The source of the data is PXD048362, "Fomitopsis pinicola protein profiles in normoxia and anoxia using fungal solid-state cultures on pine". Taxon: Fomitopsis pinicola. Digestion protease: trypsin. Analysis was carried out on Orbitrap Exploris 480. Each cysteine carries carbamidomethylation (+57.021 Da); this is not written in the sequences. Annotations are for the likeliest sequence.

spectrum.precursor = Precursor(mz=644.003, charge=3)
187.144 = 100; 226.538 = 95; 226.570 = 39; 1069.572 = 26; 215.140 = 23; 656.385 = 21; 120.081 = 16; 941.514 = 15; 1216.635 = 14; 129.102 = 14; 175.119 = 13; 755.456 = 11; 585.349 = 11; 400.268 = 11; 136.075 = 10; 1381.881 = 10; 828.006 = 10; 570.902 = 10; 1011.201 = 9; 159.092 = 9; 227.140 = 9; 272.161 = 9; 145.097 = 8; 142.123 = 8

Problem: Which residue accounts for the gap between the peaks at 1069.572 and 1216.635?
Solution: Taking the difference yields 147.063, in agreement with phenylalanine (F), residue mass 147.068.

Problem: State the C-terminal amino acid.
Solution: R, that is, arginine.

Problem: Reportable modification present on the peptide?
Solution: No modifications to list.

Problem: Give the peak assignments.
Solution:
y1	175.119
y3	400.268
y5	585.349
y6	656.385
y7	755.456
y9	941.514
y10	1069.572
y11	1216.635
b2	215.140
a2	187.144
Imm-F	120.081
Imm-W	159.092

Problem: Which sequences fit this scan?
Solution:
  TIAGANWFQDAVAANPKR, probability 99%